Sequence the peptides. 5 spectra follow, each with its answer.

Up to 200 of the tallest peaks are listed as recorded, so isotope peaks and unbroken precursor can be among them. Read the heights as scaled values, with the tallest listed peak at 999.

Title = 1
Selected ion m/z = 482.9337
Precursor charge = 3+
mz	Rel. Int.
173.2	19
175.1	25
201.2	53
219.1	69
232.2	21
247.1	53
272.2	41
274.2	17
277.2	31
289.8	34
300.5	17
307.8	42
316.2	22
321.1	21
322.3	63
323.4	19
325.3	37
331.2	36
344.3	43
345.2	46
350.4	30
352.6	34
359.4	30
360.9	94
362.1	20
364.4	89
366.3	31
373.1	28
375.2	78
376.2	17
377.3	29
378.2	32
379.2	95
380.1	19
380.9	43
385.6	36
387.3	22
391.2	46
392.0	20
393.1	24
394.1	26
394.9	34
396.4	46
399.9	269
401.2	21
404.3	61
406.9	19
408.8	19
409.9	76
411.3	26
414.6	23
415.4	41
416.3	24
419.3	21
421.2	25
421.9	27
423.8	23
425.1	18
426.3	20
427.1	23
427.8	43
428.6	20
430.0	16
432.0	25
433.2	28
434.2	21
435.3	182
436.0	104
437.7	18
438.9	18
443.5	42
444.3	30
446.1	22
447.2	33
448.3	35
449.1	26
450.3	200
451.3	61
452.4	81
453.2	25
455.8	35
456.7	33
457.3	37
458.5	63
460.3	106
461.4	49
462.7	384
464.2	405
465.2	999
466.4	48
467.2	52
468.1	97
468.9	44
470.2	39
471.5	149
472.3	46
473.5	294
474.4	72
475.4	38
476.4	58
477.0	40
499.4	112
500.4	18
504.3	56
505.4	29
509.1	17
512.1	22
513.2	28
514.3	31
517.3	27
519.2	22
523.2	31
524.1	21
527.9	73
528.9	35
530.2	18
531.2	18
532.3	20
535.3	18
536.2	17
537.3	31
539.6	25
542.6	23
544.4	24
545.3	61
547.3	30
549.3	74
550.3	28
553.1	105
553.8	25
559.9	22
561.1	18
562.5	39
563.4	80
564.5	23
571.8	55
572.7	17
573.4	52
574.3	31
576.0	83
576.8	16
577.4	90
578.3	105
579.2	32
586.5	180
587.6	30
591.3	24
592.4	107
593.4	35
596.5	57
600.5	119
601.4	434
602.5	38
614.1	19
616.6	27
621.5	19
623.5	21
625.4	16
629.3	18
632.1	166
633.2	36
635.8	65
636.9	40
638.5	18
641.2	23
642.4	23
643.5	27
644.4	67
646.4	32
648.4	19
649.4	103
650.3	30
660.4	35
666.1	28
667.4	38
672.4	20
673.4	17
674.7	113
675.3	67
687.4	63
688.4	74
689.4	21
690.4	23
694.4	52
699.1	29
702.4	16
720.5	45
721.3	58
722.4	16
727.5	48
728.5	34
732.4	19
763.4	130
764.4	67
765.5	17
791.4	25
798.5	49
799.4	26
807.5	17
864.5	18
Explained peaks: y1 +R (175.1) | y4 +GAF (450.3) | y5 +Q (578.3) | y6 +A (649.4) | y7++ +A (360.9) | b4 (460.3) | b5 +G (517.3) | b7 +PL (727.5) | b7++ (364.4) | b8 +A (798.5) | b8++ (399.9) | b9++ +A (435.3) | b10++ or b5-H2O (499.4) | y4 isotope (451.3) | y5 isotope (579.2) | y6 isotope (650.3) | b8 isotope (799.4)
Top candidate: RVFGGPLAAQGAFR
Confidence: very high
Could also be: none close
Calculated monoisotopic mass: 1445.7892 Da
Share of listed intensity explained: 14%
Bonds covered: 7 of 13
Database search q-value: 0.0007
Source protein: Acyl-CoA dehydrogenase (CHLRE_16g675850v5, A0A2K3CVE5)

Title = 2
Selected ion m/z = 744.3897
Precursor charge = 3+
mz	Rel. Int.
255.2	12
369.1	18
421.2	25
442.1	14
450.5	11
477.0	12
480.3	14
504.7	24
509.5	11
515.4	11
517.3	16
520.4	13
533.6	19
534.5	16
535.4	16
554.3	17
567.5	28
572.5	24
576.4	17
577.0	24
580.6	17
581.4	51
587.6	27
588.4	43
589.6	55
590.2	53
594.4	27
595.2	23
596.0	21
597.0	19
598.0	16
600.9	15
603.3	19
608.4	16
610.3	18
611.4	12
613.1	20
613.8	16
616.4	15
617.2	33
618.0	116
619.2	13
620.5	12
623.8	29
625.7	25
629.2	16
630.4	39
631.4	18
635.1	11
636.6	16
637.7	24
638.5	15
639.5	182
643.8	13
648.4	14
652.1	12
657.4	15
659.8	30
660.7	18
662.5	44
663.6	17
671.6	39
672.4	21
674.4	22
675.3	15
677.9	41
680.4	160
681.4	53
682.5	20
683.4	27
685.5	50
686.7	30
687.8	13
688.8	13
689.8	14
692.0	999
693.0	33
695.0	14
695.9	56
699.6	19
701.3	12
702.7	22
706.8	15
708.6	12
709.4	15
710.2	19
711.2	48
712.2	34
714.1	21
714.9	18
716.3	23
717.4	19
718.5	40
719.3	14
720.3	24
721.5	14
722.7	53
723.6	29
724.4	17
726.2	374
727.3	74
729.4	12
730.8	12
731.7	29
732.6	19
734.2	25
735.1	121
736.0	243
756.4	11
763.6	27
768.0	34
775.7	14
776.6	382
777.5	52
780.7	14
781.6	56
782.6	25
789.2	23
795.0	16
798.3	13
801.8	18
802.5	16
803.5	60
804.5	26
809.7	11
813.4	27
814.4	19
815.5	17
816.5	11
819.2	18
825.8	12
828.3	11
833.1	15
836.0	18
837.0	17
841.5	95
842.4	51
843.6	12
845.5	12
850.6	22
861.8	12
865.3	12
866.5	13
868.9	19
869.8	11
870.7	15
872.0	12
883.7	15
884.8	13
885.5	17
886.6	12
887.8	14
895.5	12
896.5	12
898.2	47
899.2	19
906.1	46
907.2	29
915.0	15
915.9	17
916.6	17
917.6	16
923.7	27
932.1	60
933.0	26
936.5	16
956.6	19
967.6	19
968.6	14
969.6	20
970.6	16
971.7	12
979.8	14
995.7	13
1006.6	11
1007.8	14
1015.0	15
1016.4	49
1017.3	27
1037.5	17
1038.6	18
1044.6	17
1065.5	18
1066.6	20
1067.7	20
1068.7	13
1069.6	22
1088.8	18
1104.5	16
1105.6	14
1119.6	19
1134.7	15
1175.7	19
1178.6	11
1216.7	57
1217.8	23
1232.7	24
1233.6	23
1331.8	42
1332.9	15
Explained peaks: y8 (841.5) | y13++ (726.2) | y14++ +T (776.6) | y17++ +PTL (932.1) | y20++ +TPA (1066.6) | b6 (567.5) | b7 +L (680.4) | b8 +T (781.6) | b7-H2O (662.5) | b7-H2O isotope (663.6) | b7 isotope (681.4) | b8 isotope (782.6) | y8 isotope (842.4)
Top candidate: VTPAPTLTPQQQQPQVQNAGK
Confidence: very high
Could also be: none close
Calculated monoisotopic mass: 2230.1706 Da
Share of listed intensity explained: 20%
Bonds covered: 6 of 20
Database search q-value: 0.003
Source protein: Uncharacterized protein (CHLRE_07g323450v5, A0A2K3DJ67)

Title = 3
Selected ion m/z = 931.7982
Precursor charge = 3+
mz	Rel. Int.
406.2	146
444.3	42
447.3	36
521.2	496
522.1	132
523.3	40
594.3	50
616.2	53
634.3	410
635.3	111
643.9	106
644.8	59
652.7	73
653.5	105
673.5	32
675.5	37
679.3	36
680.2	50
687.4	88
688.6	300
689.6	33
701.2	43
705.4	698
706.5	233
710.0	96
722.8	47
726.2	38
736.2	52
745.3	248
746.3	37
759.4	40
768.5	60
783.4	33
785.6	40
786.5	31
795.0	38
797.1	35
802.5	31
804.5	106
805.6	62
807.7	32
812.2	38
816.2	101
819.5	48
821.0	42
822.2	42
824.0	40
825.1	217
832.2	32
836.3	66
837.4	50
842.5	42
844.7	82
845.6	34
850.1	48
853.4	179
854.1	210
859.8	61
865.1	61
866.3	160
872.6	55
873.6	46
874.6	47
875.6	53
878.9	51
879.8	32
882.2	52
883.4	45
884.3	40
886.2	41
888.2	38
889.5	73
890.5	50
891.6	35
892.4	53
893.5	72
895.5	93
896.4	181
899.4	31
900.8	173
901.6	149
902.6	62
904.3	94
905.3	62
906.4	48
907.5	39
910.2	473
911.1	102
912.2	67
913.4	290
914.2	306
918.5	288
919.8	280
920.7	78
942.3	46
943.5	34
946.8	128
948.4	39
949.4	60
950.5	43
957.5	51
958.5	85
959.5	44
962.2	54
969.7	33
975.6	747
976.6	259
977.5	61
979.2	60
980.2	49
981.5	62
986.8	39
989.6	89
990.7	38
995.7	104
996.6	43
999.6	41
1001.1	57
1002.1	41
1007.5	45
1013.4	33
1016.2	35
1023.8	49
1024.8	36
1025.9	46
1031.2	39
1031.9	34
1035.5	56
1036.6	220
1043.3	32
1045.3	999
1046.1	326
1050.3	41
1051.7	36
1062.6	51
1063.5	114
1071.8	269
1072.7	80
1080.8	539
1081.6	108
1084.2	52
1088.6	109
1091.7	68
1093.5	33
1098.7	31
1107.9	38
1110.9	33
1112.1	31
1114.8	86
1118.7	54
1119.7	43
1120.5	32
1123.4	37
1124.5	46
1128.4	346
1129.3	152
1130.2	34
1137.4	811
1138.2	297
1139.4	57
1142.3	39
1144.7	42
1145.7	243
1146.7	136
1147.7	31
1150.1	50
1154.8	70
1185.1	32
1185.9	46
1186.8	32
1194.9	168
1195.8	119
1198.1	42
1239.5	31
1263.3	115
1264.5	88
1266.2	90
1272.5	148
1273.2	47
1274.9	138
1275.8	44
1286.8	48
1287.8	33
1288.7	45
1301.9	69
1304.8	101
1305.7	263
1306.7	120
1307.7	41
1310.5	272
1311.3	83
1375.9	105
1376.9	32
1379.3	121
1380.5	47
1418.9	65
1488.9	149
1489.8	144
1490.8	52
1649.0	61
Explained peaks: y3 +C[Carbamidomethyl]AR (406.2) | y4 +D (521.2) | y5 +L (634.3) | y6 +A (705.4) | y7 +V (804.5) | y8 +N (918.5) | y9 +G (975.6) | y10 +I (1088.6) | y11 +G (1145.7) | y12 +C[Carbamidomethyl] (1305.7) | y13++ +I (710.0) | y24++ (1272.5) | b4 (447.3) | b6 +DL (675.5) | b9 +SQV (989.6) | b10 +E (1118.7) | b12 +SV (1304.8) | b13 +A (1375.9) | b13++ (688.6) | b14 +I (1488.9) | b15 +C[Carbamidomethyl] (1649.0) | b15++ (825.1) | b16++ +G (853.4) | b17++ +I (910.2) | b19++ +GN (995.7) | b20++ +V (1045.3) | b21++ +A (1080.8) | b22++ +L (1137.4) | b23++ +D (1194.9) | b24++ +C[Carbamidomethyl] (1274.9) | b25++ +A (1310.5) | y6-H2O (687.4) | y9-H2O (957.5) | y9-NH3 (958.5) | y24-H2O++ (1263.3) | b12-H2O (1286.8) | b15-H2O++ (816.2) | b16-H2O++ (844.7) | b21-H2O++ (1071.8) | b22-H2O++ (1128.4) | b14++ or y14++ (745.3) | y4 isotope (522.1) | y5 isotope (635.3) | y6 isotope (706.5) | y7 isotope (805.6) | y9-NH3 isotope (959.5) | y9 isotope (976.6) | b9 isotope (990.7) | b10 isotope (1119.7) | y11 isotope (1146.7) | b12-H2O isotope (1287.8) | y12 isotope (1306.7) | b13 isotope (1376.9)
Top candidate: HLPVDLSQVESVAIC[Carbamidomethyl]GIGNVALDC[Carbamidomethyl]AR
Confidence: very high
Could also be: none close
Calculated monoisotopic mass: 2792.3949 Da
Share of listed intensity explained: 53%
Bonds covered: 19 of 25
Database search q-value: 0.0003
Source protein: NADPH:adrenodoxin oxidoreductase, mitochondrial (CHLRE_13g562550v5, A0A2K3CZ17)

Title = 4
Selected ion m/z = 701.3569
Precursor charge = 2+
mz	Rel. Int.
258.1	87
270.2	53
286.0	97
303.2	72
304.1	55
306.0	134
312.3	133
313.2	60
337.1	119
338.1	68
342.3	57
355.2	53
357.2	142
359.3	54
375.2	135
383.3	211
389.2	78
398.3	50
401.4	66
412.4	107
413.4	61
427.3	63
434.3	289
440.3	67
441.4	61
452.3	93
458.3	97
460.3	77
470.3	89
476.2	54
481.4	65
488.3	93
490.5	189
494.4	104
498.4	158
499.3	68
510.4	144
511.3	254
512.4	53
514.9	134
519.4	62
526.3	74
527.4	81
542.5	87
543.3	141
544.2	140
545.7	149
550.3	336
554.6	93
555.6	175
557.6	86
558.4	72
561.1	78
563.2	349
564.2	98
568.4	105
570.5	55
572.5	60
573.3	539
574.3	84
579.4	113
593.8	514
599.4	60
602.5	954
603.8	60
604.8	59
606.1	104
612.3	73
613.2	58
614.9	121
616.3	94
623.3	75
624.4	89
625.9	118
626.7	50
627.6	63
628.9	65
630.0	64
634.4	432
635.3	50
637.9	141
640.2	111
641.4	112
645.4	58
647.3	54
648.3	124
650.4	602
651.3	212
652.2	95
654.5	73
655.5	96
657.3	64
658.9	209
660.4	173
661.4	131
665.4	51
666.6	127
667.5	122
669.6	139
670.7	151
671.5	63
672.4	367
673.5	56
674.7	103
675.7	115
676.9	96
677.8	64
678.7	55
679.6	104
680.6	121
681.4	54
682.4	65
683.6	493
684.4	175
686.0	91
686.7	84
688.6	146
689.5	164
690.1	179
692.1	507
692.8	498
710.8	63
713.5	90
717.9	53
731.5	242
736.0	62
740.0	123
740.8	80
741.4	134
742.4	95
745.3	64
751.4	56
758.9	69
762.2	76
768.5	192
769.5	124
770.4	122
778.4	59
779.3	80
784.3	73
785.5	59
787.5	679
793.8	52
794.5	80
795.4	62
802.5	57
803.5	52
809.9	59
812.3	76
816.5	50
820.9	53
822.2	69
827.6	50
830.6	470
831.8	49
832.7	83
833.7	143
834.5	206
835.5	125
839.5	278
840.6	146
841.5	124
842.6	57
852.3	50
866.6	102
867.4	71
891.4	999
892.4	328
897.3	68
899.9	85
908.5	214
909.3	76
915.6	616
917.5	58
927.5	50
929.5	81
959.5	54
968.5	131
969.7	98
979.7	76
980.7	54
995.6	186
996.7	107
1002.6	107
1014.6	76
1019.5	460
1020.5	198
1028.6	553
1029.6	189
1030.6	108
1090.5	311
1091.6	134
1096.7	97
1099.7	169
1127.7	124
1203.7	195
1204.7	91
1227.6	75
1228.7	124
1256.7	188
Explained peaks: y3 +QMR (434.3) | y4 +E (563.2) | y5 +A (634.4) | y7 +EA (834.5) | y8 +G (891.4) | y9 +Q (1019.5) | y9++ (510.4) | y10 +A (1090.5) | y11 +L (1203.7) | y11++ (602.5) | b3 +VVL (312.3) | b4 +A (383.3) | b5 +Q (511.3) | b6 +G (568.4) | b8 +EA (768.5) | b9 +A (839.5) | b10 +E (968.5) | b11 +Q (1096.7) | b12 +M (1227.6) | y7-H2O (816.5) | b5-NH3 (494.4) | b6-H2O (550.3) | prec-H2O++ (692.1) | b5 isotope (512.4) | y4 isotope (564.2) | y5 isotope (635.3) | b8 isotope (769.5) | y7 isotope (835.5) | b9 isotope (840.6) | y8 isotope (892.4) | y9 isotope (1020.5) | y10 isotope (1091.6) | y11 isotope (1204.7)
Top candidate: VVLAQGEAAEQMR
Confidence: very high
Could also be: none close
Calculated monoisotopic mass: 1400.7082 Da
Share of listed intensity explained: 29%
Bonds covered: 10 of 12
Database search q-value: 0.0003

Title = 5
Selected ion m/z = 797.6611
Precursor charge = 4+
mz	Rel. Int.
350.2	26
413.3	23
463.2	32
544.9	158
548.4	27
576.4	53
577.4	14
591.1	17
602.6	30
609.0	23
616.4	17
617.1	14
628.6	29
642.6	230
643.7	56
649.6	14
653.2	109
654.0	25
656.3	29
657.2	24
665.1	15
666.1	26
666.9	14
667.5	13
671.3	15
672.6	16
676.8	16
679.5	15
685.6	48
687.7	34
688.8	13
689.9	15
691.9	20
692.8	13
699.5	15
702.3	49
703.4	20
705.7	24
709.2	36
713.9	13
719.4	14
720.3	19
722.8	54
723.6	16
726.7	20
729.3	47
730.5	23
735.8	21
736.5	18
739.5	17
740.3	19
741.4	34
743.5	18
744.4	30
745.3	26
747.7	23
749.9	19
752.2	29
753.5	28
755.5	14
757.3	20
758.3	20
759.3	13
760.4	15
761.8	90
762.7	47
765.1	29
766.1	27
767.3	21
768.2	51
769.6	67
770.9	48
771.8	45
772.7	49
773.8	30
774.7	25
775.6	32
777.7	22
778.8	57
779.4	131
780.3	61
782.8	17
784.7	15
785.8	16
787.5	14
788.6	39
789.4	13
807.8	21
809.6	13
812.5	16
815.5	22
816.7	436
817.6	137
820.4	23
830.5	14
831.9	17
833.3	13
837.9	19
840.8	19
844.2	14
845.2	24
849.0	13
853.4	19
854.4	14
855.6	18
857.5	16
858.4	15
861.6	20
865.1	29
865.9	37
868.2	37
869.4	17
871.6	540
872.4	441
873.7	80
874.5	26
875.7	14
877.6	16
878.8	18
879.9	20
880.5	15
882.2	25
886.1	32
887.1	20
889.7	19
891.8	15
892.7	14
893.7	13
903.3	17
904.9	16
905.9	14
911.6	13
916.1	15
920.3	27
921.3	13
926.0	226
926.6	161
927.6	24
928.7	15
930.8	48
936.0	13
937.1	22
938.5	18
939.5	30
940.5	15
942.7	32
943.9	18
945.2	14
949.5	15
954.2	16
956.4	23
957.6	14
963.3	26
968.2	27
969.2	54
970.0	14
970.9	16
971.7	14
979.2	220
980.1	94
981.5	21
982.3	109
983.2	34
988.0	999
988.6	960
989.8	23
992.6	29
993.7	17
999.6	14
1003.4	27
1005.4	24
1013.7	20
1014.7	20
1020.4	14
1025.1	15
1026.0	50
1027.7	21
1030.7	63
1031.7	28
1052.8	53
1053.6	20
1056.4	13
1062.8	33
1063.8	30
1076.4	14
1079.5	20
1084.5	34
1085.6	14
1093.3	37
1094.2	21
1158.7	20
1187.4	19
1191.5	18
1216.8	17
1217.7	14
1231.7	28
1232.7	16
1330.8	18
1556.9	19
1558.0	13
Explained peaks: y5 (656.3) | y15++ (816.7) | y15+++ (544.9) | y18++ +PDI (979.2) | y18+++ (653.2) | y24+++ (871.6) | y25+++ +Y (926.0) | y27+++ +GE (988.0) | b4 (413.3) | b5 +Y (576.4) | b7 +PD (788.6) | b9 +PA (956.4) | b10 +K (1084.5) | b11 +F (1231.7) | b14++ +PDI (779.4) | b5 isotope (577.4) | b7 isotope (789.4) | b10 isotope (1085.6) | b11 isotope (1232.7)
Top candidate: LIGEYPDPAKFPDIPGFNPHGLGVSWVHK
Confidence: very high
Could also be: none close
Calculated monoisotopic mass: 3186.6291 Da
Share of listed intensity explained: 33%
Bonds covered: 9 of 28
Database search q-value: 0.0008
Source protein: Methanethiol oxidase (CHLRE_13g585000v5, A0A2K3D0M7)

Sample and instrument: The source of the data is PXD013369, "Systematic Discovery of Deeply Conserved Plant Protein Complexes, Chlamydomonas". Sample origin: Chlamydomonas reinhardtii. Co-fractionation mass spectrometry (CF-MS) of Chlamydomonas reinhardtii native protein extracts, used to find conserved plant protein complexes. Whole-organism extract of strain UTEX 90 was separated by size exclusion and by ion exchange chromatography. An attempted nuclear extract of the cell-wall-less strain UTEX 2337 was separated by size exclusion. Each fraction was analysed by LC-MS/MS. For digestion, trypsin was used. Fragments were measured at unit resolution, so match them within 0.5 m/z.